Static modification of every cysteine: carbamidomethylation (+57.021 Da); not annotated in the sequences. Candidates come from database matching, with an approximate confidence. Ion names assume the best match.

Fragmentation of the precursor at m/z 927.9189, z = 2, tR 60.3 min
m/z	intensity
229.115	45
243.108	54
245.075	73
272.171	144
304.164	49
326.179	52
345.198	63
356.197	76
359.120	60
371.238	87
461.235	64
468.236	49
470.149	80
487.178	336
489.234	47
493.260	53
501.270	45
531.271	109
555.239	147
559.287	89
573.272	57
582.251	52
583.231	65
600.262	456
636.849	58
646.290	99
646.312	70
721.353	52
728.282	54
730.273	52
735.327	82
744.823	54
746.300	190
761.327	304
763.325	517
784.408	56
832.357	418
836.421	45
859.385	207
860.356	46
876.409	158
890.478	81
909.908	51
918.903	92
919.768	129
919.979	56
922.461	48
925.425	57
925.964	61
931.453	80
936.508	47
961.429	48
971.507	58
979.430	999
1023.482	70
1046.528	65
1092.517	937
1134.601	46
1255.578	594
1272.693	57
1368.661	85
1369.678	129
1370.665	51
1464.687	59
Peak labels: 272.17 -> y2 +PR, 371.24 -> y3 +V, 531.27 -> y4 +C, 761.33 -> y6 +DD, 832.36 -> y7 +A, 979.43 -> y8 +F, 1092.52 -> y9 +I, 1255.58 -> y10 +Y, 1368.66 -> y11 +L, 245.08 -> b2 +DE, 359.12 -> b3 +N, 487.18 -> b4 +Q, 600.26 -> b5 +L, 763.33 -> b6 +Y, 876.41 -> b7 +I, 1023.48 -> b8 +F, 470.15 -> b4-NH3, 582.25 -> b5-H2O, 583.23 -> b5-NH3, 746.30 -> b6-NH3, 859.39 -> b7-NH3, 735.33 -> a6, 243.11 -> int. NQ
Leading candidate: DENQLYIFADDCVPR
Reliability: 0.99
Molecular formula: C80H119N21O28S
Error: -1.2 ppm
Bond coverage: 11 of 14
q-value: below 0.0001
Neutral mass: 1853.823 Da
Stretches of unproven order: D1-E2, P14-R15

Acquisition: Species: Arabidopsis thaliana. Sample conditions: extract: IgG bead affinity purification, in-gel tryptic digest. Peptides were generated by digestion with trypsin. The spectra were recorded on maXis.